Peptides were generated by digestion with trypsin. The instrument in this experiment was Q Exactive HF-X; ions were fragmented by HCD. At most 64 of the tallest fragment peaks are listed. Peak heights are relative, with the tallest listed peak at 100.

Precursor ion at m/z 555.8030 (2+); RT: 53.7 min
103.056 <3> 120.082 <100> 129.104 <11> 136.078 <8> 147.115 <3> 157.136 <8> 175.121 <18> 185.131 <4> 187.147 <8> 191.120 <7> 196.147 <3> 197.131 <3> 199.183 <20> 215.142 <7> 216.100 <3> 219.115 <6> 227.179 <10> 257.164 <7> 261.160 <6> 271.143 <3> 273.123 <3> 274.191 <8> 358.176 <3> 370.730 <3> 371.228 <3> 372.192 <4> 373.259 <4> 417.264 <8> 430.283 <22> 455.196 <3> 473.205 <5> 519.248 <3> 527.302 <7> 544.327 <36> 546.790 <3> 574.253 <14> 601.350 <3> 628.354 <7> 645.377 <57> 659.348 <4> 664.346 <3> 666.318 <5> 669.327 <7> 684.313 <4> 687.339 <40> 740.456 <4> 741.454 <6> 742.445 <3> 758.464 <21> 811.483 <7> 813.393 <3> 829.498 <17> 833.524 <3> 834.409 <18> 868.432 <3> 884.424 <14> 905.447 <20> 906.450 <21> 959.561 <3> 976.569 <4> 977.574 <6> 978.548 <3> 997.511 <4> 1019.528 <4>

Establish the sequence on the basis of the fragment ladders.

The precursor has m/z 555.8030 and charge 2+, which gives a neutral mass of 1109.591 Da.

The y ladder begins at 19.018 (water plus a proton) and is read from the C-terminus:
y1 147.115: +128.097 = K
y2 261.160: +114.045 = N
y4 519.248: +258.088 = perhaps E + E
y5 666.318: +147.070 = F
y6 813.393: +147.075 = F
y7 884.424: +71.031 = A
y8 997.511: +113.087 = L/I
From: last y ion; to: whole peptide (MH+); difference: 113.09 = L/I

Putting the steps together: LLAFF<gap 258.088>NK. This is not a full sequence. Read L as L or I.

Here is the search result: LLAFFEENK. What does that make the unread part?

EE weighs 258.085, for the gap of 258.088.
The whole peptide comes to 1109.576 Da, against 1109.591 measured.

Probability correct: 0.99
What each peak is: 120.082 [imm. F], 199.183 [a2], 884.424 [y7], 129.104 [y1-H2O], 227.179 [b2], 261.160 [y2], 666.318 [y5], 372.192 [y3-H2O], 997.511 [y8], 147.115 [y1], 813.393 [y6], 519.248 [y4]
Likely co-fragmented peptide: KGGDDTLFALTNGVVR, charge 3, m/z 554.97; its peaks: 175.121 [y1], 274.191 [y2], 358.176 [b4], 373.259 [y3], 430.283 [y4], 473.205 [b5], 544.327 [y5], 574.253 [b6], 645.377 [y6], 687.339 [b7], 758.464 [y7], 829.498 [y8], 834.409 [b8], 905.447 [b9], 976.569 [y9]